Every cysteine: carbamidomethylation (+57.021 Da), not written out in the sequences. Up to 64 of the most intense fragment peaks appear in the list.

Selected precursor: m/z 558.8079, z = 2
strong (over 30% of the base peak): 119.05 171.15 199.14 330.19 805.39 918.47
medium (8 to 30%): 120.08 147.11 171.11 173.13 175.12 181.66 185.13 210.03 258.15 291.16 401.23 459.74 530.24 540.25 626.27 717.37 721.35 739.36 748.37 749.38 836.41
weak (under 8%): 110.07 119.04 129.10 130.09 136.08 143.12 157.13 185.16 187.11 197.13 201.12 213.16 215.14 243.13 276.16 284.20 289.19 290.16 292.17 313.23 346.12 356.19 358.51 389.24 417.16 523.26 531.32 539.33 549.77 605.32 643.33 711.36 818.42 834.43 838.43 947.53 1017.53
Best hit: VVLGGCAAIEK
Match probability: 99%
Mods: only the fixed ones; Calculated monoisotopic mass: 1115.6009 Da; Precursor error: +0.3 ppm; Intensity explained: 39%; Bond coverage: 7 of 10; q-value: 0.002; Protein: Catalase-peroxidase (katG, P9WIE5); Location: 544-554; Observed mass: 1115.601 Da; Cleavage: one end was not made by the enzyme; Residues whose order the peaks leave open: G5-C6
What each peak is: 129.10 is y1-H2O, 130.09 is y1-NH3, 147.11 is y1, 171.15 is a2, 199.14 is b2, 258.15 is y2-H2O, 276.16 is y2, 346.12 is int. GGCA, 389.24 is y3, 459.74 is y9++, 531.32 is y5, 748.37 is y7, 805.39 is y8, 918.47 is y9

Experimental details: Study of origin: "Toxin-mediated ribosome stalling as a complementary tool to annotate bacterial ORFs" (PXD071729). The sample was obtained from Mycobacterium tuberculosis H37Rv. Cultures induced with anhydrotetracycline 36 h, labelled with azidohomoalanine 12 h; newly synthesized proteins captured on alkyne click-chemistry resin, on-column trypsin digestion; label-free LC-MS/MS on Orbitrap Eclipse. Proteins were proteolysed with trypsin. Tandem mass spectra were obtained on Orbitrap Eclipse.